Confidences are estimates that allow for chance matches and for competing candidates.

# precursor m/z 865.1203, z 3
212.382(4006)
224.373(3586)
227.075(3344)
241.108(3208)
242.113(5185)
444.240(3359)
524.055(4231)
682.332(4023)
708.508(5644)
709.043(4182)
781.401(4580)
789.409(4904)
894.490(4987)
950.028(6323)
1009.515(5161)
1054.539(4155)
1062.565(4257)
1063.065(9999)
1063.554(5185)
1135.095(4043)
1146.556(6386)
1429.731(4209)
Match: LDPGSPELQQVLK(ac)HDLVMNVYR [90%]
Chemical formula: C115H185N31O35S | Calculated monoisotopic mass: 2592.3370 Da | Explained intensity: 42%
Peaks accounted for:
| m/z | ion |
|---|---|
| 242.113 | PGS internal |
| 682.332 | y5 |
| 781.401 | y6 |
| 894.490 | y7 |
| 1009.515 | y8 |
| 1062.565 | y17^2 |
| 1063.065 | y17^2+i |
| 1146.556 | y9 |

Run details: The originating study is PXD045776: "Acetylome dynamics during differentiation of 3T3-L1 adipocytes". The sample comes from Mus musculus. Experimental condition: strain: 3T3-L1; material: differentiating adipocyte cells; extract: acetyl-lysine peptide immunoaffinity enrichment. The enzyme used for digestion was trypsin. Spectrometer: Q Exactive HF.